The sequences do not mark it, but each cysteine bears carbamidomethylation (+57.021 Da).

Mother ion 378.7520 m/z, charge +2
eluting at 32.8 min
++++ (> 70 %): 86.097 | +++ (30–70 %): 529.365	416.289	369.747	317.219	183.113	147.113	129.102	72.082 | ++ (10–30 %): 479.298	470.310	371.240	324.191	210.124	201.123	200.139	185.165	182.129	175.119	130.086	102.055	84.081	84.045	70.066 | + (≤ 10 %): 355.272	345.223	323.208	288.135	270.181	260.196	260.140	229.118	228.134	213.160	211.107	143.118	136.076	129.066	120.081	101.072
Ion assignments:
- y1, 147.113
- y2, 260.196
- y3, 317.219
- y4, 416.289
- y5, 529.365
- b2, 228.134
- y1-H2O, 129.102
- y1-NH3, 130.086
- b2-H2O, 210.124
- b2-NH3, 211.107
- b3-H2O, 323.208
- b3-NH3, 324.191
- b5-H2O, 479.298
- a1, 101.072
- a2, 200.139
- precursor-H2O^2, 369.747
- internal VL-CO, 185.165
- internal VL, 213.160
- internal LVG, 270.181
- Imm-V, 72.082
- Imm-Q-NH3, 84.045
- Imm-K-NH3, 84.081
- Imm-L/I, 86.097
Ranked matches:
* QVLVGLK, probability 0.99
Mass error: -1.4 ppm; Share of listed intensity explained: 74%; Protein match: DUF742 domain-containing protein (FRAAL0485, Q0RTE1); Location: 111-117; Taxon: Frankia alni; Stretches of unproven order: Q1-V2

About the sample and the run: Material from Frankia alni ACN14a was analysed. Experimental condition: strain: ACN14a. Protease used: trypsin. Spectra from Q Exactive.